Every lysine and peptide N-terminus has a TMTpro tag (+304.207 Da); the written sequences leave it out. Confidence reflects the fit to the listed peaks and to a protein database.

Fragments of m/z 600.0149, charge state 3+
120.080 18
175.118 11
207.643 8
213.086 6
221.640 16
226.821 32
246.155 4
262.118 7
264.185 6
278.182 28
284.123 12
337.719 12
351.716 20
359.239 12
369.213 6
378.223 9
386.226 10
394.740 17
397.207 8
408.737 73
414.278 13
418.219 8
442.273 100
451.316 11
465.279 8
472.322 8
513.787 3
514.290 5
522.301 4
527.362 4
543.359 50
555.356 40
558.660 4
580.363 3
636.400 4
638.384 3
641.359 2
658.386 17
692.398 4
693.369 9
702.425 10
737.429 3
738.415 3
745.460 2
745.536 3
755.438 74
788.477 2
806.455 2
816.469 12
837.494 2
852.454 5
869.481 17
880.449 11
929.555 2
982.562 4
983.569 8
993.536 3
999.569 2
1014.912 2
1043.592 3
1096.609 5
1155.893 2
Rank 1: HLFNLNPDAILAR
Confidence: 99%
Calculated monoisotopic mass: 1797.0222 Da
Bonds covered: 12 of 12
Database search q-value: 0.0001
From protein: Putative collagenase (Bd0923, Q6MPD3)
Residues: 609-621
Organism: Bdellovibrio bacteriovorus
Neutral mass: 1797.023 Da
Residues whose order the peaks leave open: none
Annotation:
120.080 18 F immonium
175.118 11 y1
207.643 8 n/a
213.086 6 PD internal
221.640 16 b1 2+
226.821 32 n/a
246.155 4 y2
262.118 7 FN internal
264.185 6 n/a
278.182 28 b2 2+
284.123 12 PDA internal
337.719 12 n/a
351.716 20 b3 2+
359.239 12 y3
369.213 6 n/a
378.223 9 y7 2+
386.226 10 n/a
394.740 17 n/a
397.207 8 PDAI internal
408.737 73 b4 2+
414.278 13 a1
418.219 8 n/a
442.273 100 b1
451.316 11 n/a
465.279 8 b5 2+
472.322 8 y4
513.787 3 b6-NH3 2+
514.290 5 n/a
522.301 4 b6 2+
527.362 4 a2
543.359 50 y5
555.356 40 b2
558.660 4 n/a
580.363 3 n/a
636.400 4 n/a
638.384 3 n/a
641.359 2 y6-NH3
658.386 17 y6
692.398 4 n/a
693.369 9 n/a
702.425 10 b3
737.429 3 y7-H2O
738.415 3 y7-NH3
745.460 2 n/a
745.536 3 n/a
755.438 74 y7
788.477 2 a4
806.455 2 n/a
816.469 12 b4
837.494 2 n/a
852.454 5 y8-NH3
869.481 17 y8
880.449 11 n/a
929.555 2 b5
982.562 4 y9
983.569 8 n/a
993.536 3 n/a
999.569 2 n/a
1014.912 2 n/a
1043.592 3 b6
1096.609 5 y10
1155.893 2 n/a

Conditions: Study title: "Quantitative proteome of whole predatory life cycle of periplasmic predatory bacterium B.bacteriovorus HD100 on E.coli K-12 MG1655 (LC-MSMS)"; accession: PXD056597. Sample source (organism): Bdellovibrio bacteriovorus HD100. Sample details: strain: HD100 and K-12 MG1655; material: cell pellet; genotype: wild type; medium: Ca/HEPES buffer. Digestion was done with trypsin. The experiment used Orbitrap Fusion Lumos as its mass spectrometer.